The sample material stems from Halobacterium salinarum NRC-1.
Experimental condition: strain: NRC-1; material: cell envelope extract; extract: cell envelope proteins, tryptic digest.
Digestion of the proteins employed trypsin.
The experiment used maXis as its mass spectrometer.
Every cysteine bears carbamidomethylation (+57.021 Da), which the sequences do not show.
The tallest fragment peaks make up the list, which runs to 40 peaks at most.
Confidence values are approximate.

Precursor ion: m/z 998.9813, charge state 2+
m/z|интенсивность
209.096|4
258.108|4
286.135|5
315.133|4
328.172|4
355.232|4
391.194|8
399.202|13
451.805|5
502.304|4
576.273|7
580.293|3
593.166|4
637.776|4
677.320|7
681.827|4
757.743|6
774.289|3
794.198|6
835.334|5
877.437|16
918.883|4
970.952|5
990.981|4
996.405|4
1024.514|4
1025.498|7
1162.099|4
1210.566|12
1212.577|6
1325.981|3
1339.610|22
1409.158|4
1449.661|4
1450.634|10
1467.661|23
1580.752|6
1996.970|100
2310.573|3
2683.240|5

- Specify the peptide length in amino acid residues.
  Its length is 18 residues.

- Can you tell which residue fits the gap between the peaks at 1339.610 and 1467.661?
  Taking the difference yields 128.051, in agreement with glutamine (Q), residue mass 128.059.

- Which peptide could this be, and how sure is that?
  * LMTAIQEGEFSITGQSER (prob. 0.99)

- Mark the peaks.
  b3-H2O at 328.172 | y3 at 391.194 | b4-H2O at 399.202 | y5 at 576.273 | y6 at 677.320 | y8 at 877.437 | y11 at 1210.566 | y12 at 1339.610 | y13-H2O at 1449.661 | y13-NH3 at 1450.634 | y13 at 1467.661 | y14 at 1580.752 | p at 1996.970